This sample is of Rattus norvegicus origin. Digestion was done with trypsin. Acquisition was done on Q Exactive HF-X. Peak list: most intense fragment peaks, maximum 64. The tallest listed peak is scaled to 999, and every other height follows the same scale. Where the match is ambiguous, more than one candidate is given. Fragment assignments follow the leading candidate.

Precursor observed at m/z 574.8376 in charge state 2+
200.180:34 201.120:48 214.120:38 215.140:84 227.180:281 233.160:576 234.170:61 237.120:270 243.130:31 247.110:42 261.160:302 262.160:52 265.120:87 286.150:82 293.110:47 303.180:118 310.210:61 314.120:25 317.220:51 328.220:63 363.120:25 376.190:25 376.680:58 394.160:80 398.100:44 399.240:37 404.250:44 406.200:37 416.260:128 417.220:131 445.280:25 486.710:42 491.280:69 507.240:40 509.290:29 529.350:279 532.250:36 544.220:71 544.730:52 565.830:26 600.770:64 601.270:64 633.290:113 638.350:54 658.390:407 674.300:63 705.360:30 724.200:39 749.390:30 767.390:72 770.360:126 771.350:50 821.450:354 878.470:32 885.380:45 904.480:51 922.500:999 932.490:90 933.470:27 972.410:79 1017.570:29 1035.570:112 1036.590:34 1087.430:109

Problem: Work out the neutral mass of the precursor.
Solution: Taking the proton mass 1.00728 off the m/z and then multiplying by 2 gives 1147.661 Da.

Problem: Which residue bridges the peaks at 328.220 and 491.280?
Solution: The difference is 163.060, which corresponds to tyrosine (Y), residue mass 163.063.

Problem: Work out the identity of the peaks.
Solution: 303.180 -> y2 +QR, 416.260 -> y3 +L, 529.350 -> y4 +L, 658.390 -> y5 +E, 821.450 -> y6 +Y, 922.500 -> y7 +T, 1035.570 -> y8 +L, 328.220 -> b3 +LLT, 491.280 -> b4 +Y, 286.150 -> y2-NH3, 399.240 -> y3-NH3, 904.480 -> y7-H2O, 1017.570 -> y8-H2O, 509.290 -> y8-H2O^2, 310.210 -> b3-H2O, 565.830 -> parent-H2O^2, 215.140 -> int. LT, 265.120 -> int. TY, 293.110 -> int. YE, 394.160 -> int. TYE, 507.240 -> int. LTYE

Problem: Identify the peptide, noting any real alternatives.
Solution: LLTYELLQR - 99%

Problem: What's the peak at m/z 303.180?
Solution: m/z: 303.180 | Ion: y2 | Description: the last 2 residues (QR), charge 1+